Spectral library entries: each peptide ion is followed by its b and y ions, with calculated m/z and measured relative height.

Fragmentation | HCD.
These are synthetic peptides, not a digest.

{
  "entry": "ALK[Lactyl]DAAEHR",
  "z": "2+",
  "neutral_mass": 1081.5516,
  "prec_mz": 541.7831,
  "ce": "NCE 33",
  "peak_list": [[908.447,2.7,"b8"],[898.438,65.2,"y7"],[698.322,100.0,"y6"],[583.295,47.8,"y5"],[512.258,19.1,"y4"],[506.265,14.8,"y8++"],[500.271,2.5,"b4"],[449.723,45.5,"y7++"],[441.220,12.3,"y3"],[385.245,16.0,"b3"],[312.178,26.2,"y2"],[185.128,10.4,"b2"],[175.119,18.6,"y1"]]
}

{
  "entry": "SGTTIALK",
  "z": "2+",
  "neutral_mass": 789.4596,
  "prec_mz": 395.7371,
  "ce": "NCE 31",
  "peak_list": [[703.435,39.7,"y7"],[646.413,46.4,"y6"],[644.361,0.9,"b7"],[545.366,82.4,"y5"],[531.277,0.9,"b6"],[444.318,56.6,"y4"],[347.156,2.2,"b4"],[331.234,54.5,"y3"],[323.710,5.2,"y6++"],[273.186,10.2,"y5++"],[260.197,30.0,"y2"],[246.108,39.8,"b3"],[222.663,1.6,"y4++"],[147.113,100.0,"y1"],[145.061,69.4,"b2"]]
}

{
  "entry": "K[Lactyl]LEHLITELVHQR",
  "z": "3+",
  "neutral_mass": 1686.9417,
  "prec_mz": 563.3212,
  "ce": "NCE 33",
  "peak_list": [[1248.720,6.2,"b10"],[1149.651,18.6,"b9"],[1108.647,16.1,"y9"],[1036.567,37.8,"b8"],[995.563,34.8,"y8"],[907.525,13.9,"b7"],[882.479,72.1,"y7"],[806.477,29.4,"b6"],[781.432,35.9,"y6"],[744.420,6.2,"y12++"],[693.393,54.2,"b5"],[687.878,11.2,"y11++"],[652.389,42.5,"y5"],[623.357,16.6,"y10++"],[580.309,39.2,"b4"],[575.329,1.2,"b9++"],[554.827,4.5,"y9++"],[539.305,75.5,"y4"],[518.787,6.9,"b8++"],[498.285,4.7,"y8++"],[454.266,11.6,"b7++"],[443.250,12.2,"b3"],[441.743,13.4,"y7++"],[440.236,100.0,"y3"],[403.742,3.5,"b6++"],[391.219,3.3,"y6++"],[347.200,9.1,"b5++"],[326.698,12.4,"y5++"],[314.207,11.6,"b2"],[303.178,26.3,"y2"],[290.658,5.8,"b4++"],[270.156,15.3,"y4++"],[220.622,33.6,"y3++"],[175.119,22.6,"y1"]]
}

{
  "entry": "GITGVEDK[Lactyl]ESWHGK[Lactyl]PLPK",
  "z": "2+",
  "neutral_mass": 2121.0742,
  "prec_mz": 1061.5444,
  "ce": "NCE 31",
  "peak_list": [[1878.923,11.8,"b16"],[1850.928,8.5,"y15"],[1793.907,0.8,"y14"],[1694.838,9.0,"y13"],[1668.786,17.7,"b14"],[1565.796,18.9,"y12"],[1450.769,12.5,"y11"],[1411.649,14.7,"b12"],[1274.590,0.8,"b11"],[1250.653,17.2,"y10"],[1121.610,29.7,"y9"],[1088.511,4.8,"b10"],[1034.578,17.4,"y8"],[1001.479,7.5,"b9"],[988.492,2.3,"b17++"],[976.492,68.4,"y16++"],[939.965,2.8,"b16++"],[925.968,8.1,"y15++"],[897.457,7.1,"y14++"],[883.423,2.9,"b15++"],[872.436,5.8,"b8"],[848.499,21.1,"y7"],[847.923,23.1,"y13++"],[834.897,1.6,"b14++"],[783.402,13.2,"y12++"],[711.440,23.5,"y6"],[672.320,6.4,"b7"],[654.419,8.4,"y5"],[557.293,5.1,"b6"],[454.302,42.3,"y4"],[428.250,12.4,"b5"],[357.250,2.3,"y3"],[329.182,14.3,"b4"],[272.160,12.7,"b3"],[244.166,100.0,"y2"],[171.113,4.0,"b2"],[147.113,14.2,"y1"]]
}